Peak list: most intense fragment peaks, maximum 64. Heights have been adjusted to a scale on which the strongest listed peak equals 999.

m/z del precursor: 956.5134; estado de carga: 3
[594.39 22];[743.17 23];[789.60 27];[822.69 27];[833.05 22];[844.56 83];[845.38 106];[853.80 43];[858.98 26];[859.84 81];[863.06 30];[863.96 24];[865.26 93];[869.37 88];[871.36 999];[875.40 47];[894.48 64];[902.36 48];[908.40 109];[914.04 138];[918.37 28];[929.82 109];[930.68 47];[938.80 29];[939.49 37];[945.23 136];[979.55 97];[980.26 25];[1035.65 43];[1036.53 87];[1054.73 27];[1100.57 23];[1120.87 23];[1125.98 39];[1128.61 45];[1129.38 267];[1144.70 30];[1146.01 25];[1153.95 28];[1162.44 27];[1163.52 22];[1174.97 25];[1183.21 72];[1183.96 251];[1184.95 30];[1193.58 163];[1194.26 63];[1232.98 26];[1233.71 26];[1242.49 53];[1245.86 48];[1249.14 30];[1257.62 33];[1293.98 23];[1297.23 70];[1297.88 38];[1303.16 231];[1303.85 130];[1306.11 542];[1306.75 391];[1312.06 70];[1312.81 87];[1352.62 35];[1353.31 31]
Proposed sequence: EKPQEGEIVAVGSGARDESGKVVALDVK
Confidence: 0.99
Elemental formula: C122H207N35O44
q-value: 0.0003
From protein: Co-chaperonin GroES (groES, B5ZRD7)
Protein positions: 36-63
Protein's organism: Rhizobium leguminosarum
Order taken from the database: E1-K2, P3-Q4, G6-E7, I8-V9, A10-V11, G12-D17, E18-G20, K21-K28
Assigned peaks: y17^2 at 844.56, y8 at 871.36, y19^2 at 929.82, y21^2 at 1035.65, y23^2 at 1128.61, y11 at 1144.70, y24^2 at 1193.58, b26-NH3^2 or b26-H2O^2 at 1303.16, y26^2 at 1306.11, b13-H2O at 1306.75

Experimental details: Sample details: material: root nodule bacteroids. The proteins had been digested by trypsin. Fragment spectra were generated by CID and measured on LTQ Orbitrap. Fragment masses are of low resolution, good to about 0.5 m/z.